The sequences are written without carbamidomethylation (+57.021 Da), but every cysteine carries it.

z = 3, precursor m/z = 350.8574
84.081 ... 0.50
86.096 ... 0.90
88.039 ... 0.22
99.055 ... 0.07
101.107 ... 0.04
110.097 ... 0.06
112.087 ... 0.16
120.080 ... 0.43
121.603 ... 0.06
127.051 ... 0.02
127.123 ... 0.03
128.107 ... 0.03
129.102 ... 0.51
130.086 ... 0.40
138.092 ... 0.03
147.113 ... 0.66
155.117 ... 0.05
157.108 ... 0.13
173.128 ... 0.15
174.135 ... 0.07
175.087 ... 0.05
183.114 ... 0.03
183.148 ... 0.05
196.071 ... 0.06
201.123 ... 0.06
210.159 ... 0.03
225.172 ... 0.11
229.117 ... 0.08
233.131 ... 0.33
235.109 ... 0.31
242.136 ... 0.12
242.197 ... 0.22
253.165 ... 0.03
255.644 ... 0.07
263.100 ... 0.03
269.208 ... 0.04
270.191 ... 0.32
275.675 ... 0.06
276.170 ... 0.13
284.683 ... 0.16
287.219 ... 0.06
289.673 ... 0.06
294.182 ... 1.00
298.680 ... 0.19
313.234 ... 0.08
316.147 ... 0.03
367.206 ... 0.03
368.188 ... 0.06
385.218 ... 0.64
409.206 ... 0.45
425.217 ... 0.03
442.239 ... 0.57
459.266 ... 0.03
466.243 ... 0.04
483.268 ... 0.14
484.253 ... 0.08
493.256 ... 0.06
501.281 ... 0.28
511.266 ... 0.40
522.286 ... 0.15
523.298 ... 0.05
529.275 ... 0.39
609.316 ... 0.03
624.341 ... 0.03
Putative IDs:
- RIDGSLDFK (prob. 99%)
Intensity explained: 77%
Bonds covered: 7 of 8
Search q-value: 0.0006
Protein: Fibrinogen gamma chain (Fgg, Q8VCM7)
Protein's organism: Mus musculus
Fragment annotation: [(147.113, "y1"), (294.182, "y2"), (409.206, "y3"), (522.286, "y4"), (609.316, "y5"), (270.191, "b2"), (385.218, "b3"), (442.239, "b4"), (529.275, "b5"), (129.102, "y1-18"), (130.086, "y1-17"), (276.170, "y2-18"), (253.165, "b2-17"), (367.206, "b3-18"), (368.188, "b3-17"), (425.217, "b4-17"), (511.266, "b5-18"), (624.341, "b6-18"), (242.197, "a2"), (173.128, "int SL-28"), (183.114, "int SL-18"), (201.123, "int SL"), (229.117, "int ID"), (235.109, "int DF-28"), (263.100, "int DF"), (316.147, "int SLD"), (84.081, "imm. K-17"), (86.096, "imm. L/I"), (88.039, "imm. D"), (101.107, "imm. K"), (112.087, "imm. R-17"), (120.080, "imm. F")]

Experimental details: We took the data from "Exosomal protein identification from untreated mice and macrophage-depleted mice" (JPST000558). Species sampled: Mus musculus. The sample: material: plasma-derived exosomes; treatment: macrophage depletion. Digestion protease: trypsin. Instrument of acquisition: Q Exactive.